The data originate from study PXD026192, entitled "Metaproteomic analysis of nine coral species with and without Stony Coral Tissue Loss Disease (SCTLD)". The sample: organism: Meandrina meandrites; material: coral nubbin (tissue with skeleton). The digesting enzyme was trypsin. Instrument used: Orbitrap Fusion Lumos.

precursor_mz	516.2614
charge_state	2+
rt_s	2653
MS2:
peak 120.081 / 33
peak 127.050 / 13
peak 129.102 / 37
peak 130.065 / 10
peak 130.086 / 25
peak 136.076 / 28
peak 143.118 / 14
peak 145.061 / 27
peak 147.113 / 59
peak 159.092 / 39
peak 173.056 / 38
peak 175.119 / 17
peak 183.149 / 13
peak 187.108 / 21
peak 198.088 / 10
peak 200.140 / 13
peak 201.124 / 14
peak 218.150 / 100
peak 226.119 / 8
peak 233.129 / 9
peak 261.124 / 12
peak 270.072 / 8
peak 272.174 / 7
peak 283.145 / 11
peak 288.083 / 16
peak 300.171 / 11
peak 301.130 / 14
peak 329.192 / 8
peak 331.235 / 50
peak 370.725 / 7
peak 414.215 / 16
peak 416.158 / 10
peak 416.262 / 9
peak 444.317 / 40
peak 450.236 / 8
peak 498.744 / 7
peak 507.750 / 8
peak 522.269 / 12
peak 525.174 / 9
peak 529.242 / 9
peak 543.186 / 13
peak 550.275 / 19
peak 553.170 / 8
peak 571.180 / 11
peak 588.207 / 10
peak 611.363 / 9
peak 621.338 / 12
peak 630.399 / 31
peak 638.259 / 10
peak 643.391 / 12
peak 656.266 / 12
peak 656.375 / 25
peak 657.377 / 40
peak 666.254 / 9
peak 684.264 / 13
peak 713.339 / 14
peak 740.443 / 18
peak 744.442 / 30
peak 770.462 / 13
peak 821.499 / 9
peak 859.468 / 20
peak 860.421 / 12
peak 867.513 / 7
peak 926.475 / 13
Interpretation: DGDNWLLAK
Confidence in the match: 99%
Modified residues: none; Formula: C46H70N12O15; Share of listed intensity explained: 57%; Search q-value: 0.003; Specificity: one end was not made by the enzyme; Order not shown by the fragments: D1-G2
Ion assignments: 129.102 y1-H2O, 130.086 y1-NH3, 145.061 a2, 147.113 y1, 159.092 immonium W, 173.056 b2, 200.140 y2-H2O, 201.124 y2-NH3, 218.150 y2, 270.072 b3-H2O, 272.174 int. WL-CO, 288.083 b3, 300.171 int. WL, 301.130 int. NW, 331.235 y3, 414.215 int. NWL, 416.158 int. DNW, 444.317 y4, 450.236 y8-NH3^2, 507.750 p-NH3^2, 529.242 int. DNWL, 571.180 b5-NH3, 588.207 b5, 630.399 y5, 684.264 b6-NH3, 744.442 y6, 859.468 y7